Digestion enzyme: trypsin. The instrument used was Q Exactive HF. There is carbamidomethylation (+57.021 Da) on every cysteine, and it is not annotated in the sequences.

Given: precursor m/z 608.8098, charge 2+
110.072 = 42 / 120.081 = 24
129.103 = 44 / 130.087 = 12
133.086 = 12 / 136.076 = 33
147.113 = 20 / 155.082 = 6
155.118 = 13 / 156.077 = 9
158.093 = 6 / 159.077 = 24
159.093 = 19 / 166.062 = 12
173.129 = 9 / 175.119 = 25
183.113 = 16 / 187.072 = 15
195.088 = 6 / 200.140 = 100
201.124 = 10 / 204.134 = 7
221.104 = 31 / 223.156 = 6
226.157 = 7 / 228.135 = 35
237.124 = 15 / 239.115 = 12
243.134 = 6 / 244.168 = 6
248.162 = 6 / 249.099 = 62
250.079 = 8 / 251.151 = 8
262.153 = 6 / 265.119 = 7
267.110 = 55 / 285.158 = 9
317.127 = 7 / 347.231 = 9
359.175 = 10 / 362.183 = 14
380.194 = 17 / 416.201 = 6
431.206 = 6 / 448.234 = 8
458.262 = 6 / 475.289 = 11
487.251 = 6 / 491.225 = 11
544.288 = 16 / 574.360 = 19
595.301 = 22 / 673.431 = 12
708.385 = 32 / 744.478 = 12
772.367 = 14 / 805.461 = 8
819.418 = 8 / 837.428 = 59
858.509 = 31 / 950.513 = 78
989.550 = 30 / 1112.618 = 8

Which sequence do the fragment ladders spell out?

Converting the precursor at m/z 608.8098 (2+) to neutral mass gives 1215.605 Da.

y ladder, starting at 19.018 for water plus a proton, read from the C-terminus:
y1 175.119: +156.101 = R
y2 262.153: +87.034 = S
y3 448.234: +186.081 = W
y4 595.301: +147.067 = F
y5 708.385: +113.084 = L/I
y6 837.428: +129.043 = E
y7 950.513: +113.085 = L/I
Remainder from the last y ion to MH+: 266.10 = a gap consistent with E + H

Here is the b series, read from the N-terminus and starting from a proton (1.007):
b2 267.110: +266.103 = a gap consistent with E + H
b3 380.194: +113.084 = L/I

Result: [266.103]LELFWSR, incomplete where a mass is shown. L stands for leucine or isoleucine, which have the same mass.

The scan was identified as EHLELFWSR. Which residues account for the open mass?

266.103: EH, 266.102 by calculation
The peptide's calculated mass is 1215.604 Da.

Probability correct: 99%
Labelled peaks: H immonium (110.07), F immonium (120.08), y1-NH3 (158.09), W immonium (159.09), y1 (175.12), internal HL-CO (223.16), a2 (239.12), internal LE (243.13), b2-H2O (249.10), internal HL (251.15), y2 (262.15), b2 (267.11), b3-H2O (362.18), b3 (380.19), y3-NH3 (431.21), y3 (448.23), b4-H2O (491.23), y8^2 (544.29), y4 (595.30), y5 (708.39), y6-H2O (819.42), y6 (837.43), y7 (950.51)